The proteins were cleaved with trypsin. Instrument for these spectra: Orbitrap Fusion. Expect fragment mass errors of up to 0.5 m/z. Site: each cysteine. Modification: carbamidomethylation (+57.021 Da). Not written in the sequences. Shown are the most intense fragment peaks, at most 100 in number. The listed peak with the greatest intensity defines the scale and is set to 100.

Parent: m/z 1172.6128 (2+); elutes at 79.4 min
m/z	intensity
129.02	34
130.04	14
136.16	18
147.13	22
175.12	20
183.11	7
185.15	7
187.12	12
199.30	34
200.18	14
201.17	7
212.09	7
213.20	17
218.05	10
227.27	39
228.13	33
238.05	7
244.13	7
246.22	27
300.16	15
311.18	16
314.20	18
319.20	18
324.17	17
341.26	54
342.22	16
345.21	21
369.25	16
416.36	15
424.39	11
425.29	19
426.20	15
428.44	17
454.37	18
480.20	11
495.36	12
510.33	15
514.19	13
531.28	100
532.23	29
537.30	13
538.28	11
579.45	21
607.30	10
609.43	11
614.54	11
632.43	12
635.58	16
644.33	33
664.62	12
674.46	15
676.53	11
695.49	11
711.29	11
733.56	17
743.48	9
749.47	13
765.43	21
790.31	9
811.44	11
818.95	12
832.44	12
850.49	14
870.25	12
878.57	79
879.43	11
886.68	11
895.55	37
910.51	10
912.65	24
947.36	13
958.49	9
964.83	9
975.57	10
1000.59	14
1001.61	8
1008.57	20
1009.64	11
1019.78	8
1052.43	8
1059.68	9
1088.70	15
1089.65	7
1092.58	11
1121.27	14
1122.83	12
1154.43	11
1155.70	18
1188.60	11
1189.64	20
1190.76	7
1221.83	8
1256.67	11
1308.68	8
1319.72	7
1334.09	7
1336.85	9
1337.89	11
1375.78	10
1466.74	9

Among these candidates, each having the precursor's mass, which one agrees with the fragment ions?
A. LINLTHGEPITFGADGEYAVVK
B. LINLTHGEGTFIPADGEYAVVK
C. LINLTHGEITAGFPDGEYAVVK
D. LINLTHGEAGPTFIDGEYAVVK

Choose A, LINLTHGEPITFGADGEYAVVK. Matching b and y ions: 26 for A, 20 for B, 20 for C and 20 for D.

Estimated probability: 0.99
Assignments:
- y_1, 147.13
- y_2, 246.22
- y_3, 345.21
- y_4, 416.36
- y_5, 579.45
- y_7, 765.43
- y_10, 1008.57
- y_11, 1155.70
- y_12, 1256.67
- y_14, 1466.74
- y_17++, 895.55
- y_20++, 1059.68
- b_2, 227.27
- b_3, 341.26
- b_4, 454.37
- b_7, 749.47
- b_8, 878.57
- b_9, 975.57
- b_10, 1088.70
- b_11, 1189.64
- b_12, 1336.85
- y_1-H2O, 129.02
- b_3-NH3, 324.17
- b_5-H2O, 537.30
- b_6-H2O, 674.46
- b_9-NH3, 958.49
- b_12-NH3, 1319.72
- b_13-H2O, 1375.78
- a_2, 199.30
- a_8, 850.49
- Imm-Y, 136.16
- b_8 M+1, 879.43
- y_10 M+1, 1009.64
- b_10 M+1, 1089.65
- b_11 M+1, 1190.76